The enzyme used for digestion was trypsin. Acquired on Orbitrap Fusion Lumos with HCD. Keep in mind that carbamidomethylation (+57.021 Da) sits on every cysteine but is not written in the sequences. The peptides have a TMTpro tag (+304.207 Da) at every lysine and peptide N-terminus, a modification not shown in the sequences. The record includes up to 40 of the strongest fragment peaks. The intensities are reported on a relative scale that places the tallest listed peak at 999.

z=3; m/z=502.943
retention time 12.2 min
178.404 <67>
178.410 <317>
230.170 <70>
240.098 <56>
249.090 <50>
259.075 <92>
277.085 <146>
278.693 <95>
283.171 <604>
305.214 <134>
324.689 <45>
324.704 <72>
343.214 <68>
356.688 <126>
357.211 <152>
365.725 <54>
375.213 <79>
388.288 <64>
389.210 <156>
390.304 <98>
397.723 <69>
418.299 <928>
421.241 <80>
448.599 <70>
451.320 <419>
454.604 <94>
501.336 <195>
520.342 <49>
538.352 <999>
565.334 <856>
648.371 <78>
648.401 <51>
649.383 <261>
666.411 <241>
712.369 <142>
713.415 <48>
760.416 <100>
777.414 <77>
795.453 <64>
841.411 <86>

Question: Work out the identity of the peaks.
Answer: {"y1": 451.320, "y2": 538.352, "y3": 666.411, "y4": 795.453, "b1": 418.299, "b2": 565.334, "b3": 712.369, "b4": 841.411, "y2-H2O": 520.342, "y3-H2O": 648.401, "y3-NH3": 649.383, "y3-H2O 2+": 324.704, "b2-CH4SO": 501.336, "b3-CH4SO": 648.371, "b4-CH4SO": 777.414, "a1": 390.304, "internal M[Oxidation]E-CO": 249.090, "internal M[Oxidation]E-H2O": 259.075, "internal M[Oxidation]E": 277.085, "tag ion": 305.214}

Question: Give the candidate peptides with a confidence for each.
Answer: LM[Oxidation]M[Oxidation]EQSK, 99%

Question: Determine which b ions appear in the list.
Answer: b1, b2, b3 and b4.